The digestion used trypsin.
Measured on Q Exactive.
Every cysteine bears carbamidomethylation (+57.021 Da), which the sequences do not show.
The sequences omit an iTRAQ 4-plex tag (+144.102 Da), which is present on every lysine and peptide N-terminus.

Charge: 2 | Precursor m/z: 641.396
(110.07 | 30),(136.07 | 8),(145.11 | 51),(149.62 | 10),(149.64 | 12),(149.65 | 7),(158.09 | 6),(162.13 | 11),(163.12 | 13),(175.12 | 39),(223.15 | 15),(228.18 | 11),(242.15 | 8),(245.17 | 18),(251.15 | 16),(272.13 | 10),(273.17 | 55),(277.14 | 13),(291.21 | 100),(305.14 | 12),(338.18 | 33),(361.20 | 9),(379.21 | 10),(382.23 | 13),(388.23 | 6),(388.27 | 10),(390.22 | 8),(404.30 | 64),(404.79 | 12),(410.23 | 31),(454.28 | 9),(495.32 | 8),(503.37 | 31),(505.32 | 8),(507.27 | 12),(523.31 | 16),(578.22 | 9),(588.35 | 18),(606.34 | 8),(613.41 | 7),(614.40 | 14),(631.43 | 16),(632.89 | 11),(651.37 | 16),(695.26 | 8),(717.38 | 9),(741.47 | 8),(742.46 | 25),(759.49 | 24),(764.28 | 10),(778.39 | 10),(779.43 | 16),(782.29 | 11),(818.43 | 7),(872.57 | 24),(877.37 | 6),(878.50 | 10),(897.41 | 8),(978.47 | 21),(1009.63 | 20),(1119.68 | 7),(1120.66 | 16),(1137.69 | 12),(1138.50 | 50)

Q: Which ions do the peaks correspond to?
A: {"291.21": "y1", "404.30": "y2", "503.37": "y3", "631.43": "y4", "759.49": "y5", "872.57": "y6", "1009.63": "y7", "505.32": "y7²⁺", "273.17": "b1", "410.23": "b2", "523.31": "b3", "651.37": "b4", "779.43": "b5", "390.22": "b5²⁺", "878.50": "b6", "613.41": "y4-H2O", "614.40": "y4-NH3", "742.46": "y5-NH3", "245.17": "a1", "382.23": "a2", "495.32": "a3", "632.89": "parent-NH3²⁺", "223.15": "HL-CO internal", "242.15": "LQ internal", "251.15": "HL internal", "379.21": "HLQ internal", "507.27": "HLQQ internal", "110.07": "immonium H", "145.11": "cleaved tag"}

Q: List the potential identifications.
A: QHLQQVLK
Reliability: secure

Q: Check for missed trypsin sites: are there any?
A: It has none.